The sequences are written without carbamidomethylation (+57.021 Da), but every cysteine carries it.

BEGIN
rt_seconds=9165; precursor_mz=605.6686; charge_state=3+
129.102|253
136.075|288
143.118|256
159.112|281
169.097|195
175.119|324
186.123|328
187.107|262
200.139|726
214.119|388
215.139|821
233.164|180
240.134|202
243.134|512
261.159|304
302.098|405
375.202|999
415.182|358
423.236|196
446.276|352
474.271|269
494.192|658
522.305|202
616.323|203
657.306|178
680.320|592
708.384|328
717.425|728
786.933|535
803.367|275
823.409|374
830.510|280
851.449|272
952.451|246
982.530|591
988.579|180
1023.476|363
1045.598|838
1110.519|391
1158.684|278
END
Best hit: IEDGELIGSALGSAGGLKK [90%]
Elemental formula: C78H135N21O28
Precursor mass error: +3.0 ppm
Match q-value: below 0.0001
Measured neutral mass: 1813.984 Da
What each peak is:
y1-H2O: 129.10
a2: 215.14
b2: 243.13
EDG internal: 302.10
b4: 415.18
b6: 657.31
y8: 717.43
y17 2+: 786.93
y9: 830.51
y18 2+: 851.45
y11: 988.58
y12: 1045.60
y13: 1158.68

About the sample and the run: Experimental condition: organism: Synechococcus; treatment: cyanophage infection. The protein sample was treated with trypsin for digestion. Run on Q Exactive, fragmented with HCD.